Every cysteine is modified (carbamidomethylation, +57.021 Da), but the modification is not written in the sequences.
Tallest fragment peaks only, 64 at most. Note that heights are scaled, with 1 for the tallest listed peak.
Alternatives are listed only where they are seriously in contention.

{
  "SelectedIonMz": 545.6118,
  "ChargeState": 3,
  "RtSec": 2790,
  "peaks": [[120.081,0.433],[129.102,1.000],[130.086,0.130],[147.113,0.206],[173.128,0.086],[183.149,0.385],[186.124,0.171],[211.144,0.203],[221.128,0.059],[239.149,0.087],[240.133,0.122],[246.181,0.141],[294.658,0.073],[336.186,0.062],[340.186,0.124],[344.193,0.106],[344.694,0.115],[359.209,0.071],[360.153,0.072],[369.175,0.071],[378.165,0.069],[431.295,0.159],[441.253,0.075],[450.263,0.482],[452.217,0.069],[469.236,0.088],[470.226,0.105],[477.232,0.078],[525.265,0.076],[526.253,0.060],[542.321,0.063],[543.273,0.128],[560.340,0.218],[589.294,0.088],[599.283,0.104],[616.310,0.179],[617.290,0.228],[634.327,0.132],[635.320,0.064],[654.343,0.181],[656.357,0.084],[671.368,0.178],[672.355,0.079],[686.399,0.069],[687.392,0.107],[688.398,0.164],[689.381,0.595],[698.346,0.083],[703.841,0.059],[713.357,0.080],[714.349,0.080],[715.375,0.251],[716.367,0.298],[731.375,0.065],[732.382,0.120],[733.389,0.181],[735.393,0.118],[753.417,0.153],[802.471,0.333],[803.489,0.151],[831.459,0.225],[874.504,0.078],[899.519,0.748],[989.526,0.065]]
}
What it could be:
#1 TKAGLFDVSHM[Oxidation]GEVK, 0.60
Fragment ions: imm(F) at 120.08, y1-18 at 129.10, y1-17 at 130.09, y1 at 147.11, y2 at 246.18, b7-18 at 715.38, b7-17 at 716.37, b7 at 733.39
Likely interfering peptide: QKETFVPLEEGKVK (3+), giving y4 at 431.30, y5 at 560.34, y6 at 689.38, y7 at 802.47, y8 at 899.52

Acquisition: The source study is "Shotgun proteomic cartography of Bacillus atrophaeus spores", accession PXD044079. The sample was prepared from Bacillus atrophaeus ATCC 9372. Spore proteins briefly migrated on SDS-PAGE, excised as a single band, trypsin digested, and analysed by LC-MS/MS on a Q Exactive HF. The sample: strain: ATCC 9372; material: spores; extract: SDS-PAGE single band, trypsin digest. The peptides result from digestion with trypsin. Instrument = Q Exactive HF.